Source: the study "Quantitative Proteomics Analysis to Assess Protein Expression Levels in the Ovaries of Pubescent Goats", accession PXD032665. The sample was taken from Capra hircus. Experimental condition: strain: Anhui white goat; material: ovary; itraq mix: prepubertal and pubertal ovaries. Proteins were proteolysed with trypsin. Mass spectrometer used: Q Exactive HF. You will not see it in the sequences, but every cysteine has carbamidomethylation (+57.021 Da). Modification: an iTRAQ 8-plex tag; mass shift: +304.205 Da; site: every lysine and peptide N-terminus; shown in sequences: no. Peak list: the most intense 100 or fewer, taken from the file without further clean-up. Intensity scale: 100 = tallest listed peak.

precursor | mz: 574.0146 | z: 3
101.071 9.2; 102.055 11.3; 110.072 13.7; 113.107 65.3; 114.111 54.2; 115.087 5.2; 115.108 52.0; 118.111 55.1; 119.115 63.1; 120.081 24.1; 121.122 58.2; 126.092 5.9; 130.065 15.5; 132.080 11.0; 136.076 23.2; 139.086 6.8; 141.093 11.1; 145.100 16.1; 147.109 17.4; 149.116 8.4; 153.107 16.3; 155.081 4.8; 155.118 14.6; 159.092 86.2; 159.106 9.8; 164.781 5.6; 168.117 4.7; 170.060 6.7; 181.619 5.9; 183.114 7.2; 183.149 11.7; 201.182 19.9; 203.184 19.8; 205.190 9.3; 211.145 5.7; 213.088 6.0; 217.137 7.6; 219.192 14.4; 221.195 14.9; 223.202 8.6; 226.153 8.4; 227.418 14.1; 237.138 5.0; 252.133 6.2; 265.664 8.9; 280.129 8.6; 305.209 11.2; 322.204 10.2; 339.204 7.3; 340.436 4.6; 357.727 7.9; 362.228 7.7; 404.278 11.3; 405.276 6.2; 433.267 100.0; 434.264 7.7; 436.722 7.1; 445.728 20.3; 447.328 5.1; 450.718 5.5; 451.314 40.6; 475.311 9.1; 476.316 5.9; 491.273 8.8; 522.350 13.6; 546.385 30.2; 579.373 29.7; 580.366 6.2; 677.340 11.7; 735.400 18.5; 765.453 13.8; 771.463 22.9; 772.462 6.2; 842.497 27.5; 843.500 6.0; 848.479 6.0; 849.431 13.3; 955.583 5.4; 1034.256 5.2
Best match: QPLAGALWGAK (0.99)
Formula: C66[13C]14H130N20[15N]2O19
Calculated mass: 1719.0293 Da
Precursor mass error: -4.3 ppm
Share of listed intensity explained: 54%
Observed mass: 1719.022 Da
Identified fragments:
451.314 → y1+
522.350 → y2+
579.373 → y3+
765.453 → y4+
433.267 → b1+
771.463 → b5+
842.497 → b6+
955.583 → b7+
405.276 → a1+
101.071 → immonium Q
159.092 → immonium W
305.209 → tag ion
113.107 → reporter ion
114.111 → reporter ion
115.108 → reporter ion
118.111 → reporter ion
119.115 → reporter ion
121.122 → reporter ion
772.462 → b5+ isotope
843.500 → b6+ isotope